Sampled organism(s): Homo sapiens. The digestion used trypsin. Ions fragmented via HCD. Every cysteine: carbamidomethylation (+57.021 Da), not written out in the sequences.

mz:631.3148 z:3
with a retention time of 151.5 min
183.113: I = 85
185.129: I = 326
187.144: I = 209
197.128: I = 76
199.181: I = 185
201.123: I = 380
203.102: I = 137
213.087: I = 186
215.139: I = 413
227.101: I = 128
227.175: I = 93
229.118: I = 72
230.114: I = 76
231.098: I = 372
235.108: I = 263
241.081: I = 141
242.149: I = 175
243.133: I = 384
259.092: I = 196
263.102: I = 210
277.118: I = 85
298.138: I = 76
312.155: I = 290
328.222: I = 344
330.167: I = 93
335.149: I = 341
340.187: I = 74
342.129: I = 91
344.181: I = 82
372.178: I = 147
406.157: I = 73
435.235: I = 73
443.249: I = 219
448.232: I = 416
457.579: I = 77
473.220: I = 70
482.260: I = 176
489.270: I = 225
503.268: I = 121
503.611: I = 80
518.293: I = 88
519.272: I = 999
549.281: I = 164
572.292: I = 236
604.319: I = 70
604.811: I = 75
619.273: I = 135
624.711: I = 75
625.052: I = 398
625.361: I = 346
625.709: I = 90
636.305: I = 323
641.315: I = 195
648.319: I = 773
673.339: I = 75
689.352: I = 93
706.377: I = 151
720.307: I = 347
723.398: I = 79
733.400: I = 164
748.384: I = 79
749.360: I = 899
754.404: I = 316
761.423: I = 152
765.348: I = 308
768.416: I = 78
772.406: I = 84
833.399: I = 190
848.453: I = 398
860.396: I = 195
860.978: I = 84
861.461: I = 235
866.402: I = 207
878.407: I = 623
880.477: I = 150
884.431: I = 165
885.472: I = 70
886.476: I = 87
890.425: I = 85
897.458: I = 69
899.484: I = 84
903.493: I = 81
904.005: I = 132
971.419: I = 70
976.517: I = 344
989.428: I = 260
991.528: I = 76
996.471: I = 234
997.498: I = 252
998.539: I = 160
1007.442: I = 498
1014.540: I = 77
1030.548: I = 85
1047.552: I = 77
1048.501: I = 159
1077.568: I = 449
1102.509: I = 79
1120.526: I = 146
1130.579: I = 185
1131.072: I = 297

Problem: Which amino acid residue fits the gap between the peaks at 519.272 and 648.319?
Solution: The gap equals 129.047 and corresponds to glutamine (Q) with deamidation, which has a residue mass of 129.043.

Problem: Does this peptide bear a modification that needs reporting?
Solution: Yes, the peptide is modified: deamidation on Q12.

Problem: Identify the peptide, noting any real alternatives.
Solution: VTELESLLEETQ(+0.98)AICR (prob. 99%)

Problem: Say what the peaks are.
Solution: 183.113 (b2-H2O) | 201.123 (b2) | 312.155 (b3-H2O) | 330.167 (b3) | 335.149 (y2) | 344.181 (TEL internal) | 372.178 (ELE internal) | 443.249 (b4) | 448.232 (y3) | 473.220 (TELE internal) | 519.272 (y4) | 572.292 (b5) | 641.315 (b6-H2O) | 648.319 (y5) | 749.360 (y6) | 754.404 (b7-H2O) | 772.406 (b7) | 860.396 (y7-H2O) | 878.407 (y7) | 989.428 (y8-H2O) | 1007.442 (y8) | 1014.540 (b9) | 1102.509 (y9-H2O) | 1120.526 (y9)

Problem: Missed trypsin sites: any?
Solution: No, none.